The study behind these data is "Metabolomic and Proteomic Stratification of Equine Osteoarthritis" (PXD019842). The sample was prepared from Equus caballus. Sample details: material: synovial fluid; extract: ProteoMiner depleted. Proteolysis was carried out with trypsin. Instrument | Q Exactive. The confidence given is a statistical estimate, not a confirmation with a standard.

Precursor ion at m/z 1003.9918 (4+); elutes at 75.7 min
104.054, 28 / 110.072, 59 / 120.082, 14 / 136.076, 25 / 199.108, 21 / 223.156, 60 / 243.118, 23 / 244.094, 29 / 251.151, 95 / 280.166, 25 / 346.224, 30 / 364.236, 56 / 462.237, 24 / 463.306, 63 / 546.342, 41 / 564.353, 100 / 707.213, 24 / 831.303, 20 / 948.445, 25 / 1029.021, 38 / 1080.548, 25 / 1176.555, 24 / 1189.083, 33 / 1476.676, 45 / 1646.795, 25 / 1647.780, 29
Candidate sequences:
#1 HLIVTPSGC(+57.02)GEQNMISMTPTVIAVHYLDQTEQWEK [highly likely, 90%]
Modified residues: carbamidomethylation on C9
Monoisotopic mass: 4011.9169 Da
Precursor mass error: +5.3 ppm
Explained intensity: 80%
Bond coverage: 10 of 34
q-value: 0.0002
Organism: Equus caballus
Residues whose order the peaks leave open: H1-L2, P6-T18, P19-I22, A23-V24, H25-Y26, L27-D28, Q29-Q32, W33-K35
Ion assignments:
y3: 462.237
y7: 948.445
y9: 1176.555
y11: 1476.676
y13: 1646.795
y17 2+: 1029.021
b2: 251.151
b3: 364.236
b4: 463.306
b5: 564.353
b3-H2O: 346.224
b5-H2O: 546.342
a2: 223.156
int(TP): 199.108
int(DQ): 244.094
M immonium: 104.054
H immonium: 110.072
Y immonium: 136.076